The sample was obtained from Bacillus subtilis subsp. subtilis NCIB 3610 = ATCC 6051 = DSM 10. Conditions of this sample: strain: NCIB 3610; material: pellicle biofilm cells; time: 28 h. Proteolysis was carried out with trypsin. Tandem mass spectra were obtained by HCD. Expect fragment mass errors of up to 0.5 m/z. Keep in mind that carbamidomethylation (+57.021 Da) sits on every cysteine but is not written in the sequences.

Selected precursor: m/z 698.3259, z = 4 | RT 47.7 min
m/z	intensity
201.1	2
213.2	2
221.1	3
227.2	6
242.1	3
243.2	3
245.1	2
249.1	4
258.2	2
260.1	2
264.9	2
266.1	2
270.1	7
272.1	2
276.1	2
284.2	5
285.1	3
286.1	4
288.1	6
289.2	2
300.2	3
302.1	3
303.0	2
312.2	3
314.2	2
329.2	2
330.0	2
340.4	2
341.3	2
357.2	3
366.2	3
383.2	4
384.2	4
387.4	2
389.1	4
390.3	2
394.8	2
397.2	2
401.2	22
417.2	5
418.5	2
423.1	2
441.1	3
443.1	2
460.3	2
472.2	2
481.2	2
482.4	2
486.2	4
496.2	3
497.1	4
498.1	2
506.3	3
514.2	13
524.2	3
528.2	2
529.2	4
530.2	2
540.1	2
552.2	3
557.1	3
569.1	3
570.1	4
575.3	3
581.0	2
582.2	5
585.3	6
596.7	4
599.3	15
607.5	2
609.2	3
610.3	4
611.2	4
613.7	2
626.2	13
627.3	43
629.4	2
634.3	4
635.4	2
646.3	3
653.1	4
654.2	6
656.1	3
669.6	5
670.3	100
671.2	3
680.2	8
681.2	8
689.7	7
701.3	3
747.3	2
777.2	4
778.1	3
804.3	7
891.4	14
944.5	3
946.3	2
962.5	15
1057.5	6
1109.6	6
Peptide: HFSSPYSGTIEDPVTGTASGVMGAYMK, 45%
What each peak is: no ion series assigned